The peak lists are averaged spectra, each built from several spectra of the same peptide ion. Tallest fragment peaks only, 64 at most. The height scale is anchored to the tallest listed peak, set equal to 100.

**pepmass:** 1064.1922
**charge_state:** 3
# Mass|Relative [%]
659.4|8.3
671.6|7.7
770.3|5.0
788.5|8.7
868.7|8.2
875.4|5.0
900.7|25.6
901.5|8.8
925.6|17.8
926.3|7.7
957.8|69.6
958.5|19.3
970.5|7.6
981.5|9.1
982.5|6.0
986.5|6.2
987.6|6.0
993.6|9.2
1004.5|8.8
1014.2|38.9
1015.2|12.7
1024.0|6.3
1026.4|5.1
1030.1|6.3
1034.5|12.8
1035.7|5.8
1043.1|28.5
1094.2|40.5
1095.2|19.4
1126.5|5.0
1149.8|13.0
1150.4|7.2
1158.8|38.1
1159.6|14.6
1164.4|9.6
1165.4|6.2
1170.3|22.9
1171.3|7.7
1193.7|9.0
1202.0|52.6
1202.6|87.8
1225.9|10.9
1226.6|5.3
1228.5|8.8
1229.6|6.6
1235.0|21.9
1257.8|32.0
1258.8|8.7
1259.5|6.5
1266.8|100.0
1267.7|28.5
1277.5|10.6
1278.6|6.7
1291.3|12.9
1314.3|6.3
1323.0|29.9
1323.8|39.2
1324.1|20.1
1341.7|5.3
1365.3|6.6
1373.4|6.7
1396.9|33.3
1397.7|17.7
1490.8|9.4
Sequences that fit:
* LVGEFIESEC(cam)INPTFIIGHPQM(ox)M(ox)SPLAK | fairly confident, 90%
Modified residues: carbamidomethylation on C10, oxidation on M22 and oxidation on M23; Explained intensity: 55%; Protein: Lysine--tRNA ligase, cytoplasmic (krs1, Q9UUE6); Location: 451-478
Fragment matches: 659.4 is b6, 671.6 is y12^2, 788.5 is b7, 875.4 is b8, 900.7 is y16^2, 925.6 is b16^2, 957.8 is y17^2, 986.5 is b9-18, 993.6 is y26^3, 1004.5 is b9, 1014.2 is y18^2, 1034.5 is y9, 1035.7 is y9 13C, 1094.2 is y19^2, 1158.8 is y20^2, 1164.4 is b10, 1165.4 is b10 13C, 1202.0 is y21^2, 1228.5 is y11, 1229.6 is y11 13C, 1257.8 is y22-18^2, 1259.5 is b11-18, 1266.8 is y22^2, 1277.5 is b11, 1278.6 is b11 13C, 1314.3 is y23-18^2, 1323.0 is y23^2, 1341.7 is y12, 1396.9 is y24^2

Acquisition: The specimen is from Schizosaccharomyces pombe. Precursors were fragmented using CID. The fragment scans are low resolution (about ±0.5 m/z).